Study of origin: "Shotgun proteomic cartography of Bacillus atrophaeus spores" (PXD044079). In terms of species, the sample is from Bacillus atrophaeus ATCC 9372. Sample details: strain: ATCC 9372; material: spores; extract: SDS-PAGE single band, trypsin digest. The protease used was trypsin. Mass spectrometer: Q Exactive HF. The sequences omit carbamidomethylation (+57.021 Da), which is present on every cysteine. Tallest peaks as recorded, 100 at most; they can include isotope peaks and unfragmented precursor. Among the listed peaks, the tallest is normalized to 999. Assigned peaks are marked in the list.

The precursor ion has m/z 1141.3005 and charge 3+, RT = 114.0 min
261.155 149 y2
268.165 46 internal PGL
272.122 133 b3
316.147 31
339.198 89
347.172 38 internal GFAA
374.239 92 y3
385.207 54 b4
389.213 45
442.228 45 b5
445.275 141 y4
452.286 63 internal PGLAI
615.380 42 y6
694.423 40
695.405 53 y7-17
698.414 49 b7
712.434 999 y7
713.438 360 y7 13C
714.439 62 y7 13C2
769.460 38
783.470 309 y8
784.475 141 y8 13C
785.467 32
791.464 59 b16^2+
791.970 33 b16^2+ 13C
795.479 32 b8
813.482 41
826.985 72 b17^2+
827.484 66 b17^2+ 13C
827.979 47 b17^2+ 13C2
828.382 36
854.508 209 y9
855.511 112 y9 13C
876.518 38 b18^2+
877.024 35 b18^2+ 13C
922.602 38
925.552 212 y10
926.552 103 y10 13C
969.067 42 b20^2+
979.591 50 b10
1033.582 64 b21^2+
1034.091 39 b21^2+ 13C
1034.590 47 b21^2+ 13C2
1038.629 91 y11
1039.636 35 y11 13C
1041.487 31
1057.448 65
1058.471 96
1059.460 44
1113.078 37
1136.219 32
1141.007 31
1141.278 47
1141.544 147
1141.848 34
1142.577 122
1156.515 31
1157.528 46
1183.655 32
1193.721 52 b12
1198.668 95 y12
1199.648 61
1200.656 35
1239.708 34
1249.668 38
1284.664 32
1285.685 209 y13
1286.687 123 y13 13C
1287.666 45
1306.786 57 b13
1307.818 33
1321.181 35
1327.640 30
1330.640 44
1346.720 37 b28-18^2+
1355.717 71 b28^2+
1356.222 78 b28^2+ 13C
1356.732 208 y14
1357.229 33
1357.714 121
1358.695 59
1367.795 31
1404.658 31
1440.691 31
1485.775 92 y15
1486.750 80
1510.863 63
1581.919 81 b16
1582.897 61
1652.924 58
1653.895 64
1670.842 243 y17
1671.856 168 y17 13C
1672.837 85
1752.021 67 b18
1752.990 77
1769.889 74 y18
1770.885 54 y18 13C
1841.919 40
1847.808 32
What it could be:
1. AAELGKKPLATILGFAAVGQEASCLAAAPGLAINK (prob. 99%)
Molecular formula: C153H257N41O45S | Precursor error: -0.2 ppm | Share of listed intensity explained: 71% | Bond coverage: 24 of 34 | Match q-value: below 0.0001 | Source protein: acetyl-CoA C-acetyltransferase (BATR1942_10390, A0ABM5LYN8) | Protein positions: 265-299 | Observed mass: 3420.880 Da | Order not shown by the fragments: A1-E3, L9-A10, T11-I12, G14-A16, G19-Q20, G30-L31, N34-K35